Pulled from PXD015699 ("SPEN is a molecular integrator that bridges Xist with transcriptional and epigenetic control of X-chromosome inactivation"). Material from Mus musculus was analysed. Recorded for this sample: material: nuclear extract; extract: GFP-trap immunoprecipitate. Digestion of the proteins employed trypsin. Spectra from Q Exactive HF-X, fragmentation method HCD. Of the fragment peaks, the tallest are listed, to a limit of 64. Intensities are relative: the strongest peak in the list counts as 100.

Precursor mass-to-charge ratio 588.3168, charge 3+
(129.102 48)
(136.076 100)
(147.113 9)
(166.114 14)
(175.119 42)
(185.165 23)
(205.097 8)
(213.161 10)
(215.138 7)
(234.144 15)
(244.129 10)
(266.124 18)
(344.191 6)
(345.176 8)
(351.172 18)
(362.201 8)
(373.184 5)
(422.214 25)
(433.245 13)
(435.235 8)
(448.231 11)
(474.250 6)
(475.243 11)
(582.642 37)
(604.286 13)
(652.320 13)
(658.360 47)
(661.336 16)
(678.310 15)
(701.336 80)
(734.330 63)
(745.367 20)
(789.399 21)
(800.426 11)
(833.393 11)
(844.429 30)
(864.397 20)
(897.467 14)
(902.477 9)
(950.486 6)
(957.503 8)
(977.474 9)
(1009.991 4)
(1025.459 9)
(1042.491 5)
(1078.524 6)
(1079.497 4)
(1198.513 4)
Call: FGSRPEAVIQSRYPR (99%)
PTMs: none
Precursor mass error: +0.6 ppm
Cleavages seen: 7 of 14
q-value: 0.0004
Protein match: LIM domain and actin-binding protein 1 (Lima1, Q9ERG0)
Residues whose order the peaks leave open: F1-G2, S3-R4, P5-A7, Q10-R12, Y13-P14
What each peak is:
136.076: Y immonium
175.119: y1
185.165: VI-CO internal
205.097: b2
213.161: VI internal
373.184: b7++
435.235: y3
448.231: b4
582.642: p-NH3+++
658.360: y11++
661.336: y5-NH3
745.367: b7
789.399: y6-NH3
844.429: b8
902.477: y7-NH3
957.503: b9
Apparently also in the isolation window: HQGVMVGMGQKDSYVGDEAQSK/4 at m/z 588.52, with y1 147.113, y2 234.144, b2 266.124, y3 362.201, b4 422.214, b6 652.320, y7 734.330, b10 1025.459